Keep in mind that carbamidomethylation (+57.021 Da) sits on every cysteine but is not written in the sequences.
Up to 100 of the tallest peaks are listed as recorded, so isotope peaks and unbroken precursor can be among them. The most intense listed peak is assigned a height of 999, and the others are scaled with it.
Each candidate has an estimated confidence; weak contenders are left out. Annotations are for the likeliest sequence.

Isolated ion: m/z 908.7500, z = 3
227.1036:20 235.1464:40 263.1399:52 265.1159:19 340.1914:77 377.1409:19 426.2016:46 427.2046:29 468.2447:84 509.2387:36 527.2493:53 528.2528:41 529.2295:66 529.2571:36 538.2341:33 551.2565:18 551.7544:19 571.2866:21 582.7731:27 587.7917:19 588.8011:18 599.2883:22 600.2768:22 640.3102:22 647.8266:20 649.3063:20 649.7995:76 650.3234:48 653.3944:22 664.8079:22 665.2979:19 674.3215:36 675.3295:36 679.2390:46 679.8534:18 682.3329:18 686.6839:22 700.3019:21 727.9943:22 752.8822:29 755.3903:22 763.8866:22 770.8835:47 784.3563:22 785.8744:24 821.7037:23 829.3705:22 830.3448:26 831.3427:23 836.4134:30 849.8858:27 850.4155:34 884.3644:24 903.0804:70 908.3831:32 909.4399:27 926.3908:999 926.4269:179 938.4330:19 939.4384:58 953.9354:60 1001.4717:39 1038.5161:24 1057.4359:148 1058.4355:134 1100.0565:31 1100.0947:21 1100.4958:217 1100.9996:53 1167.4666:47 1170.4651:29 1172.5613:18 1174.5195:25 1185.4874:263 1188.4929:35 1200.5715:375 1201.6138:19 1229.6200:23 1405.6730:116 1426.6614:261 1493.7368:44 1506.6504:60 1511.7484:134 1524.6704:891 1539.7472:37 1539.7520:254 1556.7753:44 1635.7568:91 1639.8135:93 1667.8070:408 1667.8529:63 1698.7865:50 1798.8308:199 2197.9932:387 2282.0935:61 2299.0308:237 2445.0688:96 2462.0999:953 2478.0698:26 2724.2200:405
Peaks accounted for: internal PE 227.10; a2 235.15; b2 263.14; internal YT 265.12; b3 426.20; b3 13C 427.20; b4-H2O 509.24; b4 527.25; b10^2 551.26; b10^2 13C 551.75; y10^2 649.80; internal PCYEE 679.24; parent-NH3^3 903.08; y7 926.39; b17-H2O^2 939.44; y16^2 953.94; y8 1057.44; y8 13C 1058.44; y9-H2O 1167.47; b20^2 1174.52; y9 1185.49; b13 1426.66; a14 1511.75; b14 1539.75; a15 1639.81; b15 1667.81; b16 1798.83; y19 2197.99; y20 2299.03; y21-NH3 2445.07; y21 2462.10; parent 2724.22
Sequence: YVYTPGHPEGIPDIQMPCYEETK
Conf.: 0.90
PTMs: only the fixed ones; Calculated mass: 2723.2247 Da; Bond coverage: 10 of 22; Order taken from the database: Y1-V2, P5-H7, P8-G10, I11-D13, P17-E20, E21-K23

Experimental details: The peptides come from proteins digested with trypsin. Instrument = timsTOF Pro.